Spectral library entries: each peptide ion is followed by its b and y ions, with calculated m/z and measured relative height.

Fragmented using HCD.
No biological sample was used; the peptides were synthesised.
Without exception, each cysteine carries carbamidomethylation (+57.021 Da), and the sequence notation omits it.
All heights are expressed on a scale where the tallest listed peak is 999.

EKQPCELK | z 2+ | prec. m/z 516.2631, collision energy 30
[147.113,231] y1
[258.145,116] b2
[260.197,122] y2
[386.203,266] b3
[451.742,137] y7++
[549.270,98] y4
[646.323,999] y5
[774.381,174] y6

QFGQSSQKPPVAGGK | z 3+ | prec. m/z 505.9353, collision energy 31
[131.081,16] y3++
[147.113,181] y1
[204.134,53] y2
[216.134,42] y5++
[261.156,76] y3
[264.661,23] y6++
[276.134,35] b2
[313.187,409] y7++
[332.193,140] y4
[333.156,164] b3
[377.235,60] y8++
[431.261,26] y5
[484.780,115] y10++
[528.296,654] y11++
[592.325,51] y12++
[620.836,493] y13++
[625.367,999] y7
[635.278,26] b6
[685.347,21] b14++
[694.370,146] y14++
[753.462,81] y8
[1055.584,22] y11

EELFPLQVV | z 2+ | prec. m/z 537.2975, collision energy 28
[118.086,555] y1
[217.155,999] y2
[372.177,335] b3
[555.350,516] y5
[616.298,523] b5
[729.382,362] b6
[857.440,416] b7

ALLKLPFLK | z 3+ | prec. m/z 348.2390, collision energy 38
[147.113,805] y1
[185.128,261] b2
[252.663,62] y4++
[260.197,948] y2
[407.265,345] y3
[504.318,999] y4
[539.392,85] b5
[617.402,234] y5
[745.497,62] y6

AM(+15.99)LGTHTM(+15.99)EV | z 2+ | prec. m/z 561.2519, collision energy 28
[118.086,64] y1
[219.080,797] b2
[332.164,166] b3
[438.191,75] b8++
[495.212,67] y4
[502.712,248] b9++
[525.733,131] y9++
[632.271,86] y5
[733.319,60] y6
[790.340,566] y7
[875.375,108] b8
[903.424,999] y8
[1004.418,108] b9

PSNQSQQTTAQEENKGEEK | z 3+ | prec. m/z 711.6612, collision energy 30
[147.113,304] y1
[185.092,413] b2
[276.155,453] y2
[299.135,209] b3
[427.194,497] b4
[462.219,346] y4
[514.226,206] b5
[545.754,217] y9++
[581.273,201] y10++
[590.314,207] y5
[631.797,228] y11++
[642.284,245] b6
[682.320,425] y12++
[704.357,200] y6
[746.350,209] y13++
[770.343,241] b7
[810.379,245] y14++
[833.400,480] y7
[853.895,916] y15++
[917.924,183] y16++
[929.414,439] b17++
[962.443,537] y8
[972.438,151] b9
[974.946,958] y17++
[1018.462,999] y18++
[1090.501,399] y9
[1161.538,487] y10
[1262.586,309] y11
[1363.634,196] y12

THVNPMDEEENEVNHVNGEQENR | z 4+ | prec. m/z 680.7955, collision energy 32
[175.119,84] y1
[239.114,228] b2
[275.143,97] b5++
[289.162,123] y2
[338.182,181] b3
[340.663,20] b6++
[398.176,49] b7++
[418.204,45] y3
[452.225,999] b4
[462.698,38] b8++
[527.219,17] b9++
[541.752,141] y9++
[546.263,184] y4
[549.278,290] b5
[591.740,15] b10++
[598.774,193] y10++
[648.308,231] y11++
[675.306,53] y5
[680.318,663] b6
[712.829,150] y12++
[732.327,195] y6
[769.851,366] y13++
[795.345,258] b7
[834.372,253] y14++
[846.370,452] y7
[888.368,11] b15++
[898.893,141] y15++
[924.388,208] b8
[937.902,15] b16++
[945.438,233] y8
[963.415,77] y16++
[1020.928,181] y17++
[1053.431,106] b9
[1082.497,120] y9
[1086.448,16] y18++
[1182.473,31] b10
[1196.540,141] y10
[1295.609,31] y11

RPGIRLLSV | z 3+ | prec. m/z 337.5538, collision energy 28
[118.086,678] y1
[205.118,274] y2
[254.161,60] b2
[290.688,999] b5++
[311.183,132] b3
[347.230,444] b6++
[403.772,763] b7++
[431.286,68] y4
[447.288,809] b8++